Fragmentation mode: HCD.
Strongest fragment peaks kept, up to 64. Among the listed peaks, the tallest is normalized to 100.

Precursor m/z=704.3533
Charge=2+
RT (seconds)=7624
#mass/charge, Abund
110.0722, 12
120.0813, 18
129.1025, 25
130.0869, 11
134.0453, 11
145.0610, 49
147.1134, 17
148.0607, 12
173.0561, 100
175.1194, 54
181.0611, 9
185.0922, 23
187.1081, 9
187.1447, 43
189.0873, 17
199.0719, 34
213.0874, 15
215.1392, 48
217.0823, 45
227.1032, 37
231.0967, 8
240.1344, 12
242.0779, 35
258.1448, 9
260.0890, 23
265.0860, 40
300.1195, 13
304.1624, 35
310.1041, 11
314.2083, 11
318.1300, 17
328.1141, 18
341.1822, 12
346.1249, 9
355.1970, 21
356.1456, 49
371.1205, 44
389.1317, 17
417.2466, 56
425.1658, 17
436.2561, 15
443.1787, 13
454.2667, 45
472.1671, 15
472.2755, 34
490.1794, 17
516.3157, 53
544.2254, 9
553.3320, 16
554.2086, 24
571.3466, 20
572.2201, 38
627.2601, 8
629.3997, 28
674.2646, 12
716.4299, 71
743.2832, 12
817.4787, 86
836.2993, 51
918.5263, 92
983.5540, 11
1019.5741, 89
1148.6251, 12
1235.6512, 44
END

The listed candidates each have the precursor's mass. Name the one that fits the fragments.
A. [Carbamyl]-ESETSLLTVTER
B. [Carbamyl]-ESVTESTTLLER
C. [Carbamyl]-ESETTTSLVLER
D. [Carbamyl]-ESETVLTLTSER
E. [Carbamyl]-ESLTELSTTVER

C; [Carbamyl]-ESETTTSLVLER. Matches (b and y ions) = 10 for A, 7 for B, 15 for C, 10 for D and 6 for E.

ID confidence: 99%
Ions assigned: a1+ = 145.0610; b1+ = 173.0561; y1+ = 175.1194; int(TS) = 189.0873; int(SE-H2O) = 199.0719; int(ET-H2O) = 213.0874; int(SE) = 217.0823; int(ET) = 231.0967; b2-H2O+ = 242.0779; b2+ = 260.0890; int(SET-H2O) = 300.1195; y2+ = 304.1624; int(SET) = 318.1300; b3-H2O+ = 371.1205; b3+ = 389.1317; y3+ = 417.2466; b4-H2O+ = 472.1671; b4+ = 490.1794; y4+ = 516.3157; y5+ = 629.3997; b6-H2O+ = 674.2646; y6+ = 716.4299; y7+ = 817.4787; y8+ = 918.5263; y9+ = 1019.5741; y10+ = 1148.6251; y11+ = 1235.6512